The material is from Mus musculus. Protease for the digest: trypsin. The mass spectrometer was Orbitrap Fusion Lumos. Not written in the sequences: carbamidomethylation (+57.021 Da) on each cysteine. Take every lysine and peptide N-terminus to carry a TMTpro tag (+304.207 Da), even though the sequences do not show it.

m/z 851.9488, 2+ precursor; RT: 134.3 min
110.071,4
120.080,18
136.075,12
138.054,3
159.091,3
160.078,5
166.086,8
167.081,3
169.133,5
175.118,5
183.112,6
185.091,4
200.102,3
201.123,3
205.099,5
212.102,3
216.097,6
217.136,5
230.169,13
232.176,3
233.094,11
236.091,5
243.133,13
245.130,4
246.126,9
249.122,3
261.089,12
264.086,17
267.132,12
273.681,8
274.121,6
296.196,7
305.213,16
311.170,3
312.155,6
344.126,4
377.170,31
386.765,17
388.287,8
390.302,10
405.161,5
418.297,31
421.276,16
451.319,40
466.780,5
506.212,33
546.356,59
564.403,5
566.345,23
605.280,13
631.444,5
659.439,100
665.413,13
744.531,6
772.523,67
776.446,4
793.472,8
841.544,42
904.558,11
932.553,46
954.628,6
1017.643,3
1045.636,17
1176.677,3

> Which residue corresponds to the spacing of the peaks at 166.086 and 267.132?
Measured gap 101.046 versus residue mass 101.048: a match to threonine (T).

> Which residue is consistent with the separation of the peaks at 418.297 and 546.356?
The match is glutamine (Q): gap 128.059, residue mass 128.059.

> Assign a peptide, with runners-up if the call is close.
IQLLCLMEMTF
Match probability: 0.99

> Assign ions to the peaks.
b3 = 659.439, b4 = 772.523, b2 = 546.356, b5 = 932.553, b1 = 418.297, immonium F = 120.080, b6 = 1045.636, cleaved tag = 305.213, internal-ME = 261.089, y2 = 267.132, a5 = 904.558, internal-MT = 233.094, a1 = 390.302, internal-LC-CO = 246.126, y1 = 166.086, internal-LC = 274.121, a4 = 744.531, internal-LM-CO = 217.136, internal-MT-CO = 205.099, a3 = 631.444, internal-CLM = 405.161, internal-LM = 245.130, a6 = 1017.643, y2-H2O = 249.122, b7 = 1176.677